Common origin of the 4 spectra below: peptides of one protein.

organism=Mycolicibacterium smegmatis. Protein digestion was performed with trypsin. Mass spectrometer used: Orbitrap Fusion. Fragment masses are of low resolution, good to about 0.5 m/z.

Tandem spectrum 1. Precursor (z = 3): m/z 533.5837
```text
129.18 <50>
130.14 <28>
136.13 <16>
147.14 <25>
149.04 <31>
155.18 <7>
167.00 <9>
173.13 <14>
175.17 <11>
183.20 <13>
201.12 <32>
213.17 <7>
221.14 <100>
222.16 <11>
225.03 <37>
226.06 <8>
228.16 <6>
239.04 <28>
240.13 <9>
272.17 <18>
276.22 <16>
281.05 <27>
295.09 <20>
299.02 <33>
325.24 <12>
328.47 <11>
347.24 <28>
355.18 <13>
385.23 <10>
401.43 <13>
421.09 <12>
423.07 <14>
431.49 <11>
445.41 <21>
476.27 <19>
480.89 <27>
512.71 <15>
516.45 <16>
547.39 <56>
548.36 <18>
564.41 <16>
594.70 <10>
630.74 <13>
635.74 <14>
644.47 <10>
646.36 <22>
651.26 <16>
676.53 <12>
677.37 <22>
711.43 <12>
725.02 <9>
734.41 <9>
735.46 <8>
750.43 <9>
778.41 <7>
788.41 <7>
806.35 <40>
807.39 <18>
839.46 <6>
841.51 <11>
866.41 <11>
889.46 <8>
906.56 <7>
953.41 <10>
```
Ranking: {"LDRYEEM[Oxidation]VAEAEK": "99%"}
Interpreted peaks: {"y1": 147.14, "y2": 276.22, "y3": 347.24, "y4": 476.27, "y5": 547.39, "y6": 646.36, "b3": 385.23, "b5": 677.37, "b6": 806.35, "b7": 953.41, "y1-H2O": 129.18, "b6-H2O": 788.41, "a2": 201.12, "a6": 778.41, "immonium Y": 136.13, "b6 isotope": 807.39}

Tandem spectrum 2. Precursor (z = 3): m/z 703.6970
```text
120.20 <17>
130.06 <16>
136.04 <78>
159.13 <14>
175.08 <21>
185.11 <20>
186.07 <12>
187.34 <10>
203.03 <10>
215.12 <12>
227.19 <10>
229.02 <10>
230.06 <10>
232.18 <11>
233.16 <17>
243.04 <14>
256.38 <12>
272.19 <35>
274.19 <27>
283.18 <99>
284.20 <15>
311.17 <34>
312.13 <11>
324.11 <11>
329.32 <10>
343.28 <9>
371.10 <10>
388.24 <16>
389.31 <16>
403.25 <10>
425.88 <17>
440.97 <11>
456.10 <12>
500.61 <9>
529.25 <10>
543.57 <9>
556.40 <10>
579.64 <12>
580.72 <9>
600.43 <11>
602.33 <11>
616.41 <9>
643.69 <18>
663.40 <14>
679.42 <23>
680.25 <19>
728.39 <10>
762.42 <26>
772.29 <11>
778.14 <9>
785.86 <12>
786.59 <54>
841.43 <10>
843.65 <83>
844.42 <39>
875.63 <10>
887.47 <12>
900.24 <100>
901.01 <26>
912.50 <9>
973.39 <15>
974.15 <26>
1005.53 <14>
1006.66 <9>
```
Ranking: {"YFLDNVAEWILELDRGR": "99%"}
Interpreted peaks: {"y1": 175.08, "y2": 232.18, "y3": 388.24, "y5": 616.41, "y9++": 579.64, "y11++": 679.42, "y13++": 785.86, "y14++": 843.65, "y15++": 900.24, "y16++": 973.39, "b2": 311.17, "y2-NH3": 215.12, "y7-NH3": 841.43, "a2": 283.18, "immonium F": 120.20, "immonium Y": 136.04, "immonium W": 159.13}

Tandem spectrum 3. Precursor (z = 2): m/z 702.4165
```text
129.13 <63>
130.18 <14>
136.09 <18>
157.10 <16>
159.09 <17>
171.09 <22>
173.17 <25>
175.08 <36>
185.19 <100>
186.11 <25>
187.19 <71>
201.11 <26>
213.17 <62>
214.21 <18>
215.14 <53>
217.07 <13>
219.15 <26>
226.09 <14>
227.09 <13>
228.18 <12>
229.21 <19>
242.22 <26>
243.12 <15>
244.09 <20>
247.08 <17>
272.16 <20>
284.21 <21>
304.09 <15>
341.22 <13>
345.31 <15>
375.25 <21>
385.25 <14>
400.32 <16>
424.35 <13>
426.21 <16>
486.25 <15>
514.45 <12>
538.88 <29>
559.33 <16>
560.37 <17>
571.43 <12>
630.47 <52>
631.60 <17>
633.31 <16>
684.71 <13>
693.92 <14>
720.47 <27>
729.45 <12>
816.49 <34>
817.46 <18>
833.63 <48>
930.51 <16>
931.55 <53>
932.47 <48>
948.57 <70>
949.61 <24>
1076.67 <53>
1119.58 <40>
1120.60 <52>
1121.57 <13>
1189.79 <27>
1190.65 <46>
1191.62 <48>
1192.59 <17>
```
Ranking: {"TLIKDLSFTLPR": "99%"}
Interpreted peaks: {"y1": 175.08, "y2": 272.16, "y3": 385.25, "y4": 486.25, "y5": 633.31, "y6": 720.47, "y7": 833.63, "y8": 948.57, "y9": 1076.67, "y9++": 538.88, "y10": 1189.79, "b2": 215.14, "b5": 571.43, "y1-H2O": 157.10, "y8-H2O": 930.51, "a2": 187.19, "y8 isotope": 949.61}

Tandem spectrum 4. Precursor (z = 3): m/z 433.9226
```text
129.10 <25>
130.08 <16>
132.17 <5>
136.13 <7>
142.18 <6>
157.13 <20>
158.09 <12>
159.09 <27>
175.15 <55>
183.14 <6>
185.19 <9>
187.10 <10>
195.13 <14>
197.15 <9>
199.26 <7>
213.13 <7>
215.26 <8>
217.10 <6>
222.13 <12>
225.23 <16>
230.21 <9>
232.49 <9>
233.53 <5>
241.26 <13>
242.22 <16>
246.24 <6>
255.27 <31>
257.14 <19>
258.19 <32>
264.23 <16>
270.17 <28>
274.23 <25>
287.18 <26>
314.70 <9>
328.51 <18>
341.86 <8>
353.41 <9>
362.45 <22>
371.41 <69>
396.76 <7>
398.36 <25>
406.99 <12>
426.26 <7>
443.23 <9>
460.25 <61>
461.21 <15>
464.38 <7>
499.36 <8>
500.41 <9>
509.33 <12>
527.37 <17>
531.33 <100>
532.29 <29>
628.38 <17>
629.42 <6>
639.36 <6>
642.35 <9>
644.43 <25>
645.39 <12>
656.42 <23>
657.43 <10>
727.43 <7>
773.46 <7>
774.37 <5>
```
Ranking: {"RLKEELAWVR": "99%"}
Interpreted peaks: {"y1": 175.15, "y2": 274.23, "y3": 460.25, "y4": 531.33, "y5": 644.43, "y6": 773.46, "b2": 270.17, "b3": 398.36, "b4": 527.37, "b4++": 264.23, "b5": 656.42, "y1-H2O": 157.13, "b4-H2O": 509.33, "b5-NH3": 639.36, "a1": 129.10, "a2": 242.22, "a4": 499.36, "immonium W": 159.09, "y3 isotope": 461.21, "y4 isotope": 532.29, "y5 isotope": 645.39, "b5 isotope": 657.43}

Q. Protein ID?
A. Energy-dependent translational throttle protein EttA (ettA, I7FI28).

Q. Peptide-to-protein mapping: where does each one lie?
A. YFLDNVAEWILELDRGR (216-232), RLKEELAWVR (264-273), LDRYEEMVAEAEK (287-299), TLIKDLSFTLPR (334-345).

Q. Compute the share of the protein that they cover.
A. Coverage: 52 of 557 residues, 9%.